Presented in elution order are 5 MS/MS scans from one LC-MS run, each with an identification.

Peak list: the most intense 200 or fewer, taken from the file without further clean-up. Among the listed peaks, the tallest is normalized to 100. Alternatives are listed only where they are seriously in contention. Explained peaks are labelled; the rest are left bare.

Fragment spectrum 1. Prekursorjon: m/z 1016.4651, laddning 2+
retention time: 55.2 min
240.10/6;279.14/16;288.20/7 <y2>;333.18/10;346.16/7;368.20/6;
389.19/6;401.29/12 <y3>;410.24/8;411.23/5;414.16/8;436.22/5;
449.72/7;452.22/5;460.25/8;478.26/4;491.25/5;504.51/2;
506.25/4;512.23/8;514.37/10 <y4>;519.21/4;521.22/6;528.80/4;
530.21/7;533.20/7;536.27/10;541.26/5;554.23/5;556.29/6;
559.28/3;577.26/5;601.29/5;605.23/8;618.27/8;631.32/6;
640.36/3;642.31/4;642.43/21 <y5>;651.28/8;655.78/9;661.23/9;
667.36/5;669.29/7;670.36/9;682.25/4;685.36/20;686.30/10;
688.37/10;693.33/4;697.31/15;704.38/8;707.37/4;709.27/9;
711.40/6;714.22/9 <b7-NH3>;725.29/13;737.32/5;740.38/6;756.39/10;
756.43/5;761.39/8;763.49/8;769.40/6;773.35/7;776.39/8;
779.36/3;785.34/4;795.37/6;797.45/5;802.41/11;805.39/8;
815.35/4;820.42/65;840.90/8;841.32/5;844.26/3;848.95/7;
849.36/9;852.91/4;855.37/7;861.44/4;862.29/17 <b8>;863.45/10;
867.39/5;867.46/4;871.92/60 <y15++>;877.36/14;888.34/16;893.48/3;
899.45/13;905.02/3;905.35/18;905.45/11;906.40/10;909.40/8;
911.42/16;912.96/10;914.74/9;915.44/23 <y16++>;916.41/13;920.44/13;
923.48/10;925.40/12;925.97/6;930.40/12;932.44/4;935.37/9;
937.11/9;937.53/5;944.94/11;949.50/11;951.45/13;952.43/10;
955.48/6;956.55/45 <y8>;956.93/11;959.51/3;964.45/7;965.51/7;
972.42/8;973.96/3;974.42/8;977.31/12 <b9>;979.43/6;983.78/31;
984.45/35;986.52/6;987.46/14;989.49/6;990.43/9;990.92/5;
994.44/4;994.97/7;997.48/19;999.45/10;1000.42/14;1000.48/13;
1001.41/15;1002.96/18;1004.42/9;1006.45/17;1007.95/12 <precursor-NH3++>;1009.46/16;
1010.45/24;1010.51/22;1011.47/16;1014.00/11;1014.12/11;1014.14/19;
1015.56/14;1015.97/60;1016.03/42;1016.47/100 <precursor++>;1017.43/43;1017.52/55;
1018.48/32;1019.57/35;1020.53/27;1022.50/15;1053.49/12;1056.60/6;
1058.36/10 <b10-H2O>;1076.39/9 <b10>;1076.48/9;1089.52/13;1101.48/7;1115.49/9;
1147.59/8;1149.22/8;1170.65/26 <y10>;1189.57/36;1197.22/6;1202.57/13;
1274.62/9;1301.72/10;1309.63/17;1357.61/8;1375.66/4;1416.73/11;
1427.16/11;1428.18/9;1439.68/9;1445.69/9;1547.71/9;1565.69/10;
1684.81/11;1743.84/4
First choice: DSSPDDNMDVDAQQLILR, fairly high

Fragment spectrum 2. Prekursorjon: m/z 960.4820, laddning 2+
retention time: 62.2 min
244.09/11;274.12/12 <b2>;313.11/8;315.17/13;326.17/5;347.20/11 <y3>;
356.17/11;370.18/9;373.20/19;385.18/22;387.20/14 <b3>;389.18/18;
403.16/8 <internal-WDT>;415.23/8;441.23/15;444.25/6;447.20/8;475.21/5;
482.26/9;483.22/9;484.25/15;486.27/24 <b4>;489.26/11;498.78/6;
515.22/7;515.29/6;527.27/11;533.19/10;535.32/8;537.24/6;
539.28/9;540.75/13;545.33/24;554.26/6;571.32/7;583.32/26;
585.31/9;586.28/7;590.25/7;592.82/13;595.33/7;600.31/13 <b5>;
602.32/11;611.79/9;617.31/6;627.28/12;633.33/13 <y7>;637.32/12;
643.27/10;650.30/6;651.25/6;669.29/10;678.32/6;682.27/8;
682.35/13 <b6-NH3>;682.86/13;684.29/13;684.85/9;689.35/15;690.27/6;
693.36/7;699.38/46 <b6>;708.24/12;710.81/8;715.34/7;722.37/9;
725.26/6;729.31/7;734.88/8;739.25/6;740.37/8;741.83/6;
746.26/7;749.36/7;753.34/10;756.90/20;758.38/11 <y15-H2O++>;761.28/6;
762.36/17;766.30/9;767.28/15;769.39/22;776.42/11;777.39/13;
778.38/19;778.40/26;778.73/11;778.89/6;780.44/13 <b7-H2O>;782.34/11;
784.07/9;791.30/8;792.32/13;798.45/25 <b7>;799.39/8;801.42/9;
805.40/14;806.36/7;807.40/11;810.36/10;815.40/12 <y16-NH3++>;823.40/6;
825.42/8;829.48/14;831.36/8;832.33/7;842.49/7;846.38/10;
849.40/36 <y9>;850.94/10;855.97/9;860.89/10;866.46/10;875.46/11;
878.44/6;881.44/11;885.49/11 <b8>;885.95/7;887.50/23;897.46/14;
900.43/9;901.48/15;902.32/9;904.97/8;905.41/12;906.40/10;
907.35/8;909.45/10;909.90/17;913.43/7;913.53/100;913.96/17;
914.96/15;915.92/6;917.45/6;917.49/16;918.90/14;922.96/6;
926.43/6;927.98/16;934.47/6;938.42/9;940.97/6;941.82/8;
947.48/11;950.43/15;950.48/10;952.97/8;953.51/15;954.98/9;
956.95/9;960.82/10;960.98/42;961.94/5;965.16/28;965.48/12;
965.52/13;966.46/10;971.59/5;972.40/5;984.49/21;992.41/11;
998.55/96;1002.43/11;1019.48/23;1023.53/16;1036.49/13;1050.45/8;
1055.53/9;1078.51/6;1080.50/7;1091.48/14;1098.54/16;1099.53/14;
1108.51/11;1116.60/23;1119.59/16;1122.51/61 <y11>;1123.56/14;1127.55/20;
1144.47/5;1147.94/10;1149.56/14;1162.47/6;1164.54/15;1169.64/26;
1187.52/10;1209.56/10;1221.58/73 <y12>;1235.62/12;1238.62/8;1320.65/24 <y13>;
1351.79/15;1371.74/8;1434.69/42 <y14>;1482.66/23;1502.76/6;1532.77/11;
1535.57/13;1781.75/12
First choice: SWLVNVVSWDTSAGAATR, high

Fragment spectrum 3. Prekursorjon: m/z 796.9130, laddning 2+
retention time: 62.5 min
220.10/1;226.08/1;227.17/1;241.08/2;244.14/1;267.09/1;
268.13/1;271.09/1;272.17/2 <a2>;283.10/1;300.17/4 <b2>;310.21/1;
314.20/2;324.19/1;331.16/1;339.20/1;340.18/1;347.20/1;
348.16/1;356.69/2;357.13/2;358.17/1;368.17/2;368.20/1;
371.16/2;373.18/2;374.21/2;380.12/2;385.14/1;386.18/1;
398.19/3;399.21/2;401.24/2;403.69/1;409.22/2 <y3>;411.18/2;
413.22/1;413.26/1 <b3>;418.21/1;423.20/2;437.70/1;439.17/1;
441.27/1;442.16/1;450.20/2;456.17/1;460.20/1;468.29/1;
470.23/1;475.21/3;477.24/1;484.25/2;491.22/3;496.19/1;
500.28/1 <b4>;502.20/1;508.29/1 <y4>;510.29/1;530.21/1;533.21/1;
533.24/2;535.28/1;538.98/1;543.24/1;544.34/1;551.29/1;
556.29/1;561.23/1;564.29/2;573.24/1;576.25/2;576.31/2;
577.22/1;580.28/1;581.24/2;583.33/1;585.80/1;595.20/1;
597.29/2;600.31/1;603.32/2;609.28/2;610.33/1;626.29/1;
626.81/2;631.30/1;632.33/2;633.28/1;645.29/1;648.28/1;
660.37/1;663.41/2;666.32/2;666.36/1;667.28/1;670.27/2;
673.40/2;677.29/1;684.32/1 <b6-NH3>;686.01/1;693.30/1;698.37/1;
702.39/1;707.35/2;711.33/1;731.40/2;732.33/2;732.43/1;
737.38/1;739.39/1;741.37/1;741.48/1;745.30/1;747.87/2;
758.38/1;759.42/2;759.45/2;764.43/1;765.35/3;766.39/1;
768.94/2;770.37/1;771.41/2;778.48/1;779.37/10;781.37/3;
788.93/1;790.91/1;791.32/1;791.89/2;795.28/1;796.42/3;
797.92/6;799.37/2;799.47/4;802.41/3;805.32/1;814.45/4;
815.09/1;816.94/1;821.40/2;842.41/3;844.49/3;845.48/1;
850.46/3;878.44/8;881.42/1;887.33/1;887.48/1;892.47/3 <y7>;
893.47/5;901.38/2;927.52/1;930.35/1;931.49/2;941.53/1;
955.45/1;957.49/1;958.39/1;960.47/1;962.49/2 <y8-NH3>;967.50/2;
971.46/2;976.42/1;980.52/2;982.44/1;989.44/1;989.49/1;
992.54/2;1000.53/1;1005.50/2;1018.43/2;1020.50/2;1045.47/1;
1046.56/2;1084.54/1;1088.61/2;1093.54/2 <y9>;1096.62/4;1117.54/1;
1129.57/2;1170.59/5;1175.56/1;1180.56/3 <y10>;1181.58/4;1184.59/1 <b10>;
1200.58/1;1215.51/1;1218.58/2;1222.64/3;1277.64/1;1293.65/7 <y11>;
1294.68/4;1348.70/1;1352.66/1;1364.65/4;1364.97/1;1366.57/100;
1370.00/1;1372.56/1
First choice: LWISNSPWTVSFR, fairly high

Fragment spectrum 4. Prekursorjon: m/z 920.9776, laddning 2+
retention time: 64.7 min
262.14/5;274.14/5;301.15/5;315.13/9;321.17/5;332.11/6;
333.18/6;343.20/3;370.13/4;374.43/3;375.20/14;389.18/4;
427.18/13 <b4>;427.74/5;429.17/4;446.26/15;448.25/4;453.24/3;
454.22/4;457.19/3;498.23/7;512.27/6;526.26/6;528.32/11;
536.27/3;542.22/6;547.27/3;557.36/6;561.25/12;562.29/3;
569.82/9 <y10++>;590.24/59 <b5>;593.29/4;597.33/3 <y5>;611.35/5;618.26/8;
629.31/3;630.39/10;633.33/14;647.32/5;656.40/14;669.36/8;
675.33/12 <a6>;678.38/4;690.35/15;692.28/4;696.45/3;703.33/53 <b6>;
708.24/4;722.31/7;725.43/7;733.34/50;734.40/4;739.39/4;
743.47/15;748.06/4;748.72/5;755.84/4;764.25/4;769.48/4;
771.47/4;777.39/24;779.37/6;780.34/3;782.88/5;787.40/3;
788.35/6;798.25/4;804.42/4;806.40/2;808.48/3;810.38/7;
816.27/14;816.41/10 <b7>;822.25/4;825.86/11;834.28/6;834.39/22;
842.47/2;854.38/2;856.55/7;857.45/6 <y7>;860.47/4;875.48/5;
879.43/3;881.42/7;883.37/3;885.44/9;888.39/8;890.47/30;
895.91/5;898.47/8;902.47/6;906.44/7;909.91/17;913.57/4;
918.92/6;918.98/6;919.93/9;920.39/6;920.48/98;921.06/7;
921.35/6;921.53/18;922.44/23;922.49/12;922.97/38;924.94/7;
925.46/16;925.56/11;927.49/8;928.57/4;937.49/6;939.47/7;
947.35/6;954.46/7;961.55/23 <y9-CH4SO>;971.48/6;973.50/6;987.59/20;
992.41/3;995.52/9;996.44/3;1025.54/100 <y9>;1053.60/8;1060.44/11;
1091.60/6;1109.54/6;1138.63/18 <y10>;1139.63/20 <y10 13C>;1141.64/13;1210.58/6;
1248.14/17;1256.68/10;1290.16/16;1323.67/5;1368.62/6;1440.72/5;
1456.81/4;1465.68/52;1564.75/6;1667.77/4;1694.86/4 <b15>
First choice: (-17.03)-QLSDYIIPAM(+15.99)LEALHK, fairly high
Probably mixed in: QFVPPMMESVLGDYAR [z=2] - b3 375.20, y12 1368.62, y13 1465.68, y14 1564.75

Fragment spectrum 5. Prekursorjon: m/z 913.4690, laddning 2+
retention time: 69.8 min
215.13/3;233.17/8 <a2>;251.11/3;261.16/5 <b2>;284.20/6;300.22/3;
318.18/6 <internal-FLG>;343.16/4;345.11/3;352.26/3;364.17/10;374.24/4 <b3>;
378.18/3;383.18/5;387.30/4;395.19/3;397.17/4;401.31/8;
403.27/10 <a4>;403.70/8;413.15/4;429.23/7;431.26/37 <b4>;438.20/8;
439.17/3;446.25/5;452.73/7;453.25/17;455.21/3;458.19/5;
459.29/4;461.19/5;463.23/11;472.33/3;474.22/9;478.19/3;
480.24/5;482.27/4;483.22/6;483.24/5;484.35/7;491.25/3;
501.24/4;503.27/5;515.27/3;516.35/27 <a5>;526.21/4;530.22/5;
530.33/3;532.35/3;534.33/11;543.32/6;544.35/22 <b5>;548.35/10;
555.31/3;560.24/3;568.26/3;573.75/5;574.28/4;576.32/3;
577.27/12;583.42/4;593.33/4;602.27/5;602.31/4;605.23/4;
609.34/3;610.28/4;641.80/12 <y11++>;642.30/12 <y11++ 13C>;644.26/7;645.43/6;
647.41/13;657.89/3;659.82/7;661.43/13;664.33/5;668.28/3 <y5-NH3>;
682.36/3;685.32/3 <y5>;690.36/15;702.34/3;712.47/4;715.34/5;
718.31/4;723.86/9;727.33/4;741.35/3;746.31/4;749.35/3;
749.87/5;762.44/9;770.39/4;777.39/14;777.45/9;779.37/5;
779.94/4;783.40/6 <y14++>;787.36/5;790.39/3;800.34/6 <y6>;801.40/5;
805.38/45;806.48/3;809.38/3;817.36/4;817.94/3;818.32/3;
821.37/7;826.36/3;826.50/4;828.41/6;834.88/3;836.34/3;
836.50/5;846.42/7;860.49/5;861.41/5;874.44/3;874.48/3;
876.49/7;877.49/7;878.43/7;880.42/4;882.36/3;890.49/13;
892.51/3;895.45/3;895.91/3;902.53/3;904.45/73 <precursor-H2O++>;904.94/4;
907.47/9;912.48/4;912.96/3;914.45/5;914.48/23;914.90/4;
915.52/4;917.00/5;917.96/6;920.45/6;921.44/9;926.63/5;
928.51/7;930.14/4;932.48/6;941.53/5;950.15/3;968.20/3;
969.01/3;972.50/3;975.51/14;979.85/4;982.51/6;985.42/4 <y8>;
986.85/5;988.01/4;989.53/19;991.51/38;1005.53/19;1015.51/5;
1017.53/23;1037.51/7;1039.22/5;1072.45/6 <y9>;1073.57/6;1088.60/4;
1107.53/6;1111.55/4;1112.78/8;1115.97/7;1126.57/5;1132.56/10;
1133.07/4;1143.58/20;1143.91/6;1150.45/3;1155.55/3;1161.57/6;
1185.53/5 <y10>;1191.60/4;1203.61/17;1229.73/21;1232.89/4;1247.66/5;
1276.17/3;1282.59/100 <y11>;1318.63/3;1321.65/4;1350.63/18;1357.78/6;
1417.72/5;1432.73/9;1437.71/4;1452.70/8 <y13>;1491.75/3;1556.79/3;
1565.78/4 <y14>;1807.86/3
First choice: IFLGLPISGQDEDFFK, fairly high

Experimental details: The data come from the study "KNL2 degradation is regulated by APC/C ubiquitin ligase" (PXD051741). Origin (species): Arabidopsis thaliana. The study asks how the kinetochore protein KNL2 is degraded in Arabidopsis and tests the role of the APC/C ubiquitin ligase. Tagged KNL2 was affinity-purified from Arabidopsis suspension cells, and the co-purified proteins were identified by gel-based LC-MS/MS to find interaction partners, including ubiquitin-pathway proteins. Sample conditions: extract: IgG bead affinity purification, in-gel tryptic digest. Digestion was done with trypsin. Acquired on maXis.